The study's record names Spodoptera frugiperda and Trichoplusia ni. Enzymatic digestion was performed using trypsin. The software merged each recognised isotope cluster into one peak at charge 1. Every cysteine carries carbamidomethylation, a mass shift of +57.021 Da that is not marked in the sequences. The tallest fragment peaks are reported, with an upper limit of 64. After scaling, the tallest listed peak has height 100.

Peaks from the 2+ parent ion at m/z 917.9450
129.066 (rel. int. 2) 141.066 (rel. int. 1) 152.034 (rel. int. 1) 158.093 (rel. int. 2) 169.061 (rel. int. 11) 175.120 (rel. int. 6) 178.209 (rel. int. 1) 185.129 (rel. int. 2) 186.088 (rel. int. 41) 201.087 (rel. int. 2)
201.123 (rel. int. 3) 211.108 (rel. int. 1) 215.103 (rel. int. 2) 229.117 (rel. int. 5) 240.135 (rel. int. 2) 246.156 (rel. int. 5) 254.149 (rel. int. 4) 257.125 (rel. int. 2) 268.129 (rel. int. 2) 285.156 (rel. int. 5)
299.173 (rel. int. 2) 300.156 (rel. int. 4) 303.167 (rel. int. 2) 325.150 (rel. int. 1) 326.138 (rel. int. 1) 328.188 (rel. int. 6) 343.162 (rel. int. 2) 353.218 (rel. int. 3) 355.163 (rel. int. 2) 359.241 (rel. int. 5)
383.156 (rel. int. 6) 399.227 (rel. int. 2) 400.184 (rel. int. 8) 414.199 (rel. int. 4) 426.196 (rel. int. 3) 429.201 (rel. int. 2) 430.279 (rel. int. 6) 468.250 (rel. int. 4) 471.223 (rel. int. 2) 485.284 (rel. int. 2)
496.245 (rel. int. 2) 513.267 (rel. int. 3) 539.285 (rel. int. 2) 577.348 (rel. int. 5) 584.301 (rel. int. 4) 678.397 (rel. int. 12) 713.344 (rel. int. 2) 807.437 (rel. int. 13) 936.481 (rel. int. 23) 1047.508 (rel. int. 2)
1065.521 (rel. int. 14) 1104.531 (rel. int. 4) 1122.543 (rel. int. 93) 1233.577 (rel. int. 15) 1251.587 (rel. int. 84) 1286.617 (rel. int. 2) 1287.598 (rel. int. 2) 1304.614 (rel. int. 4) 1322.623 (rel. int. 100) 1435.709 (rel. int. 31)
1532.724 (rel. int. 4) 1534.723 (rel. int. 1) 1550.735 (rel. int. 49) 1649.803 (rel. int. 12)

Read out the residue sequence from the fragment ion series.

For precursor m/z 917.9450 and charge 2+: neutral mass 1833.875 Da.

y series, read from the C-terminus, starting from water plus a proton (19.018):
y1 175.120: +156.102 = R
y2 246.156: +71.036 = A
y3 359.241: +113.085 = L/I
y4 430.279: +71.038 = A
y5 577.348: +147.069 = F
y6 678.397: +101.049 = T
y7 807.437: +129.040 = E
y8 936.481: +129.044 = E
y9 1065.521: +129.040 = E
y10 1122.543: +57.022 = G
y11 1251.587: +129.044 = E
y12 1322.623: +71.036 = A
y13 1435.709: +113.086 = L/I
y14 1550.735: +115.026 = D
y15 1649.803: +99.068 = V
Step from the last y ion to MH+: 185.08 = a gap (could be A + N, or G + Q, in either order)

b series read N-terminus first; origin at a proton (1.007):
b2 186.088: +185.081 = a gap (could be A + N, or G + Q, in either order)
b3 285.156: +99.068 = V
b4 400.184: +115.028 = D
b5 513.267: +113.083 = L/I
b6 584.301: +71.034 = A
b7 713.344: +129.043 = E

Putting the steps together: {185.081}VDLAEGEEETFALAR. This is not a full sequence. L is written for L/I.

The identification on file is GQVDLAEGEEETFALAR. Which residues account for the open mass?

The gap of 185.081 is GQ, calculated 185.080.
Its calculated mass is 1833.874 Da, and the precursor gives 1833.875.

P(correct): 0.99
Peak labels: {"175.12": "y1", "246.16": "y2", "359.24": "y3", "430.28": "y4", "577.35": "y5", "678.40": "y6", "807.44": "y7", "936.48": "y8", "1065.52": "y9", "1122.54": "y10", "1251.59": "y11", "1322.62": "y12", "1435.71": "y13", "1550.74": "y14", "1649.80": "y15", "186.09": "b2", "285.16": "b3", "400.18": "b4", "513.27": "b5", "584.30": "b6", "713.34": "b7", "1047.51": "y9-H2O", "1104.53": "y10-H2O", "1233.58": "y11-H2O", "1304.61": "y12-H2O", "1532.72": "y14-H2O", "169.06": "b2-NH3", "268.13": "b3-NH3", "383.16": "b4-NH3", "496.25": "b5-NH3", "158.09": "a2", "185.13": "LA internal", "201.09": "AE internal", "201.12": "DL-CO internal", "215.10": "VD internal", "229.12": "DL internal", "300.16": "DLA internal", "328.19": "VDL internal", "343.16": "QVD internal", "399.23": "VDLA internal", "429.20": "DLAE internal"}